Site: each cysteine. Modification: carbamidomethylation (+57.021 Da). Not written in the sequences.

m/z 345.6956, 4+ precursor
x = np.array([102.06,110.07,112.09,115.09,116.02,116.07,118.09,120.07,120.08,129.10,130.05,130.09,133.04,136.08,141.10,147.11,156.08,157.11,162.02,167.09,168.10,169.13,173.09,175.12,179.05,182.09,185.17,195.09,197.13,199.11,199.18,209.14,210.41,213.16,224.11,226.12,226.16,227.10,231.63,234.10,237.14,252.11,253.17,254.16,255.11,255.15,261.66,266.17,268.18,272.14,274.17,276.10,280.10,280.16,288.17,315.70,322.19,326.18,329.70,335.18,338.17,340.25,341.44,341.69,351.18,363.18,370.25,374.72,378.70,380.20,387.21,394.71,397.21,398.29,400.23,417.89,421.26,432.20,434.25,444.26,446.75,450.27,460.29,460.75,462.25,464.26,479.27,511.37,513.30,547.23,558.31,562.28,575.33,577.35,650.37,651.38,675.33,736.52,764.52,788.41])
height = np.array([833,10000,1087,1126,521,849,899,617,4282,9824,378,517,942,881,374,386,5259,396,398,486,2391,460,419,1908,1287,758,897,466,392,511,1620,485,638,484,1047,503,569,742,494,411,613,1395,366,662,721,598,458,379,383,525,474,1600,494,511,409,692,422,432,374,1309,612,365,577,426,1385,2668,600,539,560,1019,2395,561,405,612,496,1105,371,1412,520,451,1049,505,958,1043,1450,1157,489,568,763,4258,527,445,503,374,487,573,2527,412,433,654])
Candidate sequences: {"KGGHVLIKDRPC": "99%"}
PTMs: only the fixed ones
Molecular formula: C59H102N20O16S
Error: +2.1 ppm
Share of listed intensity explained: 37%
Backbone bonds with an ion: 9 of 11
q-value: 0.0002
What each peak is: Imm-H at 110.07, Imm-R-17 at 112.09, Imm-C(cam) at 133.04, y1 at 179.05, b4-17^2+ at 182.09, b3-17 at 226.12, b5-17^2+ at 231.63, int. GGH at 252.11, y2 at 276.10, b6-17^2+ at 288.17, y5^2+ at 338.17, precursor-17^4+ at 341.44, precursor-17^4+ M+1 at 341.69, int. GGHV at 351.18, b4-17 at 363.18, b4 at 380.20, y6^2+ at 394.71, int. KDR at 400.23, y11^3+ at 417.89, y3 at 432.20, b5-17 at 462.25, b5 at 479.27, y4 at 547.23, b6-17 at 575.33, y5 at 675.33, y6 at 788.41

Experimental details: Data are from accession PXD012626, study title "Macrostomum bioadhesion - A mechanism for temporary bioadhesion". Organism(s): Macrostomum lignano. Sample conditions: strain: DV1; material: tail tissue; extract: deglycosylated. The digestion used Lys-N. These are HCD spectra acquired on Q Exactive.